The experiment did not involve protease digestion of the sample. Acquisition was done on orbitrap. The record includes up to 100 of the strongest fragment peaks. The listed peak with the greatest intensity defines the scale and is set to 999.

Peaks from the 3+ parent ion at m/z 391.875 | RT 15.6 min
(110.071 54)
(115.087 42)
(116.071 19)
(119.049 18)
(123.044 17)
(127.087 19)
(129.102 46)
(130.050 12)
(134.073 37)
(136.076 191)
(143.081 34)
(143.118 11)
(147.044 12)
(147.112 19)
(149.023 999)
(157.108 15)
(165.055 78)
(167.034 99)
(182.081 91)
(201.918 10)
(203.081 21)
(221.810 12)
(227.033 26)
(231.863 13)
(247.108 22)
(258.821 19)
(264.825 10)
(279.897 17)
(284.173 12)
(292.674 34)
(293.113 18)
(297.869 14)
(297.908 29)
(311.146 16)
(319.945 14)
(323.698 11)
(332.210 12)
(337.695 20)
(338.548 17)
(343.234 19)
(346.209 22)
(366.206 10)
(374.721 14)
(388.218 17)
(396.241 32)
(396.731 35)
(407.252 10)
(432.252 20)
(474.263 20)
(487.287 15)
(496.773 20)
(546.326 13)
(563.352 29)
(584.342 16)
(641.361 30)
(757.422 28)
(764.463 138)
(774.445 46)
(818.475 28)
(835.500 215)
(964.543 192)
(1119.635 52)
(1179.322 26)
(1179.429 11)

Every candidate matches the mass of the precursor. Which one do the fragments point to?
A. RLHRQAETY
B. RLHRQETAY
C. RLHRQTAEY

Option C. The matched b and y ions number 5 for A, 5 for B and 7 for C.

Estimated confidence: confident, 99%
Assignments:
- 110.07: imm(H)
- 127.09: b2-NH3^2
- 136.08: imm(Y)
- 182.08: y1
- 293.11: y2-H2O
- 337.70: b5-NH3^2
- 346.21: b5^2
- 388.22: b6-NH3^2
- 396.73: b6^2
- 407.25: b3
- 432.25: b7^2
- 496.77: b8^2
- 546.33: b4-NH3
- 563.35: b4
- 774.45: b6-H2O